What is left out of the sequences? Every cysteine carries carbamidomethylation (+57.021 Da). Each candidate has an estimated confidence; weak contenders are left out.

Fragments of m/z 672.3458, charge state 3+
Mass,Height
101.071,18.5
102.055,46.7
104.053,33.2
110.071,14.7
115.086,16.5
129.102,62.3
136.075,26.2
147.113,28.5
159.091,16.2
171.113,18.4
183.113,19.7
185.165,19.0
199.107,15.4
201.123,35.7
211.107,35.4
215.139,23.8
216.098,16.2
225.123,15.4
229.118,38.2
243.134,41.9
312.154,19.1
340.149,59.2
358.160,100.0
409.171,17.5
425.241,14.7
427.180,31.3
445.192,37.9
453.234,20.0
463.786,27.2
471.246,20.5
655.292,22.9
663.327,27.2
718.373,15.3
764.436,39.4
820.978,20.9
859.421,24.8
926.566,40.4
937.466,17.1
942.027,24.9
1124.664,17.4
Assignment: QSTEQSTEPTPLNIQLTK - low
Peaks accounted for: [(101.071, "a1"), (102.055, "Imm-E"), (129.102, "y1-H2O"), (147.113, "y1"), (216.098, "b2"), (463.786, "y8(2+)"), (926.566, "y8"), (1124.664, "y10")]

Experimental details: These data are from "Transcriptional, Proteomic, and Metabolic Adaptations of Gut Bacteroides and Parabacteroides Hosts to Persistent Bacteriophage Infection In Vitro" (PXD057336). Digestion of the proteins employed trypsin. For these measurements the instrument was Orbitrap Exploris 480 and fragmentation was done by HCD.